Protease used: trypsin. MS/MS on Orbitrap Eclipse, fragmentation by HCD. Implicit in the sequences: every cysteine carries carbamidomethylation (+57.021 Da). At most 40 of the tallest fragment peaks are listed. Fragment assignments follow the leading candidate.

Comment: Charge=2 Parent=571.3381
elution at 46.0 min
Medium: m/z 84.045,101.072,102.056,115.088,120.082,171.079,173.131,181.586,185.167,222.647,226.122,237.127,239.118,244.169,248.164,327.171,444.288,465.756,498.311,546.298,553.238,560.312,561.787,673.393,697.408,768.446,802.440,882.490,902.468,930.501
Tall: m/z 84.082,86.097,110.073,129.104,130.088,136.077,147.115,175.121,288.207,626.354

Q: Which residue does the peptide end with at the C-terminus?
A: The residue is lysine (K).

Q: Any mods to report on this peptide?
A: No, none.

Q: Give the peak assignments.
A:
147.12  y1
498.31  b4
697.41  b7
768.45  b8
882.49  b9
129.10  y1-H2O
130.09  y1-NH3
84.08  imm. K-NH3
86.10  imm. L/I

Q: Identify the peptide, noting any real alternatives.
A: RILDAAGANLK
Match confidence: confident, 99%

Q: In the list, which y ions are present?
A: y1.

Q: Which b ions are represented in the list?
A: b4, b7, b8 and b9.

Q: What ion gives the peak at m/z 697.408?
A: m/z 697.408 is identified as b7, representing the first 7 residues (RILDAAG), charge 1+.

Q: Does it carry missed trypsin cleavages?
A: The sequence shows 1: after R1.